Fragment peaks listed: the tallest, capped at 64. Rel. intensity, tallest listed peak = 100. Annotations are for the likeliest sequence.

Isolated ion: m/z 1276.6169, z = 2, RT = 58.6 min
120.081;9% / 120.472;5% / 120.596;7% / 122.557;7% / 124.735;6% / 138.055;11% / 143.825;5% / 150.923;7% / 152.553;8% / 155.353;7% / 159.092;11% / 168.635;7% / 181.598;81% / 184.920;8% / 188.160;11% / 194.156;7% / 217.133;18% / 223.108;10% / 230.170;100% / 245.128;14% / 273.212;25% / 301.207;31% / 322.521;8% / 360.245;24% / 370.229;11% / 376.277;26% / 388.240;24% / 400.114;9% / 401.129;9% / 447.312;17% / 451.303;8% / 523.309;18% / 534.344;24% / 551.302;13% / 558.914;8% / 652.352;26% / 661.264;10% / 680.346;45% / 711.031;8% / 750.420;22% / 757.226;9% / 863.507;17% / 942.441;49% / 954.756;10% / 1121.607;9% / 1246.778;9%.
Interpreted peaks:
  376.277 y1 +K(+229.16)
  447.312 y2 +A
  534.344 y3 +S
  750.420 y5 +SE
  863.507 y6 +I
  301.207 b1 +(+229.16)-A
  388.240 b2 +S
  551.302 b3 +Y
  680.346 b4 +E
  942.441 b6 +FD
  370.229 b2-H2O
  273.212 a1
  360.245 a2
  523.309 a3
  652.352 a4
  217.133 internal-PF-CO
  245.128 internal-PF
  661.264 internal-PFWDD
  120.081 imm. F
  159.092 imm. W
  230.170 cleaved tag
Peptide matches: {"(+229.16)-ASYEFDSPFWDDISESAK(+229.16)": "very high, 99%"}
PTMs: a TMT 6/10/11-plex tag on the N-terminus and a TMT 6/10/11-plex tag on K18
Monoisotopic mass: 2551.2160 Da
Precursor error: +1.3 ppm
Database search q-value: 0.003
Protein: Calcium/calmodulin-dependent protein kinase type 1B (Pnck, O70150)
Location: 227-244
Protein's organism: Rattus norvegicus

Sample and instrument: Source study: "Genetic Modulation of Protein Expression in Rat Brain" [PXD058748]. Sample source (organism): Rattus norvegicus. Conditions of this sample: material: whole brain. Cleaved with trypsin. The mass spectrometer used was Orbitrap Fusion, with HCD as the fragmentation method.